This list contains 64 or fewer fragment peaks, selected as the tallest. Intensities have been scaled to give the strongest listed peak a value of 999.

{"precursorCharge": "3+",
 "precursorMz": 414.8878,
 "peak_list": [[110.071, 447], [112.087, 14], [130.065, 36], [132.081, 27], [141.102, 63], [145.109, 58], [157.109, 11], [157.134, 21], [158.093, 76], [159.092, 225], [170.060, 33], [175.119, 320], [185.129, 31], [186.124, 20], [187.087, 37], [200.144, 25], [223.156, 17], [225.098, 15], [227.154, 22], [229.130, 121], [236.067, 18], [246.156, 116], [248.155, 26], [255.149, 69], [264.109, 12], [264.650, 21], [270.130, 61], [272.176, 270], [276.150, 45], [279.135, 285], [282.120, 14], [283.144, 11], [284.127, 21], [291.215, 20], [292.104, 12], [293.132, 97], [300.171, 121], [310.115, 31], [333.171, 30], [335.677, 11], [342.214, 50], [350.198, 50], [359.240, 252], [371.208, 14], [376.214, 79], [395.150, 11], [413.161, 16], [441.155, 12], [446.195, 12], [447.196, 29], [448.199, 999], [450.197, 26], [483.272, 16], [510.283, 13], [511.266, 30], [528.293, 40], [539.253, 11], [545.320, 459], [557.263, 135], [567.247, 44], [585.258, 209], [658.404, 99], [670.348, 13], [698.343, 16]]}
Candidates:
1) [iTRAQ4plex]-MGDHLWIAR | 0.99
Precursor mass error: -3.6 ppm
Intensity explained: 80%
Backbone bonds with an ion: 8 of 8
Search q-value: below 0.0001
From protein: Glutamine synthetase (Glul, P15105)
Position in protein: 214-222
Organism: Mus musculus
Precursor neutral mass: 1241.642 Da
Residues whose order the peaks leave open: none
Fragment matches: 175.119 = y1 | 246.156 = y2 | 359.240 = y3 | 545.320 = y4 | 658.404 = y5 | 276.150 = b1 | 333.171 = b2 | 448.199 = b3 | 585.258 = b4 | 293.132 = b4^2+ | 698.343 = b5 | 157.109 = y1-H2O | 158.093 = y1-NH3 | 229.130 = y2-NH3 | 342.214 = y3-NH3 | 528.293 = y4-NH3 | 264.650 = y4-NH3^2+ | 567.247 = b4-H2O | 284.127 = b4-H2O^2+ | 248.155 = a1 | 557.263 = a4 | 670.348 = a5 | 157.134 = internal IA-CO | 185.129 = internal IA | 272.176 = internal LW-CO | 300.171 = internal LW | 310.115 = internal GDH | 371.208 = internal WIA | 110.071 = Imm-H | 112.087 = Imm-R-NH3 | 159.092 = Imm-W | 145.109 = intact tag

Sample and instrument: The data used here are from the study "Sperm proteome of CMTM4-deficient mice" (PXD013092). Sample organism: Mus musculus. The sample: material: sperm; itraq mix: Cmtm4 knockout and wild type. The digest was prepared with trypsin. Acquisition instrument: Q Exactive.